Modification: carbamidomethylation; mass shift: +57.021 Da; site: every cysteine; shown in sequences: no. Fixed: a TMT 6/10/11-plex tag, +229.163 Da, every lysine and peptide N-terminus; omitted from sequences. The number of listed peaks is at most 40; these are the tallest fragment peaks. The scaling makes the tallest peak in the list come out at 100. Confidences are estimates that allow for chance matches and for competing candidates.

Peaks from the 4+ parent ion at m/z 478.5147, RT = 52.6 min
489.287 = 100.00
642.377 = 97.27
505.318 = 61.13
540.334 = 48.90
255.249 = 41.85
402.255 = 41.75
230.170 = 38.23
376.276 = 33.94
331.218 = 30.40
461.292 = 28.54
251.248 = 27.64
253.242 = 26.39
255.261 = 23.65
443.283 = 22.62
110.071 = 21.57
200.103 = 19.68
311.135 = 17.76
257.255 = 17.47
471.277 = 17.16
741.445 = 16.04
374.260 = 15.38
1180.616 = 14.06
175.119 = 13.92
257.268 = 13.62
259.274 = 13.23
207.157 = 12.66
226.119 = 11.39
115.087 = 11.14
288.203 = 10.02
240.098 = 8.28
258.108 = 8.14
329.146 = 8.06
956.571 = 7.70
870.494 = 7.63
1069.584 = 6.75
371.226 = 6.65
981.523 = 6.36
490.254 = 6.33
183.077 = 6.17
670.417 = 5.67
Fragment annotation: {"376.276": "y(1)", "505.318": "y(2)", "642.377": "y(3)", "741.445": "y(4)", "371.226": "y(4)²⁺", "870.494": "y(5)", "1069.584": "y(7)", "331.218": "b(1)", "402.255": "b(2)", "489.287": "b(3)", "981.523": "y(6)-NH3", "1180.616": "y(8)-NH3", "471.277": "b(3)-H2O", "374.260": "a(2)", "461.292": "a(3)", "200.103": "int QA", "226.119": "int PQ", "240.098": "int QE-H2O", "258.108": "int QE", "311.135": "int AQE-H2O", "329.146": "int AQE", "110.071": "imm(H)", "230.170": "tag ion"}
Assignment: TASPQQAQEVHEK (near certain)
PTMs: only the fixed ones | Theoretical neutral mass: 1910.0263 Da | Error: +1.8 ppm | Explained intensity: 67% | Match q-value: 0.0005 | Protein: Triosephosphate isomerase (A0A3Q2DJX4) | Location: 174-186 | Species: Cyprinodon variegatus | Observed mass: 1910.030 Da | Order taken from the database: P4-Q6, A7-Q8

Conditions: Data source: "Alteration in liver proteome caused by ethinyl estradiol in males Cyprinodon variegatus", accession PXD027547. Organism(s): Cyprinodon variegatus. Experimental condition: run type: fraction series; material: liver; sex: male; TMT mix: 5 ethinyl estradiol 100 ng/L pools and 5 solvent control (DMSO) pools; time: 7 days exposure. The digestion used trypsin. The instrument in this experiment was LTQ Orbitrap Elite.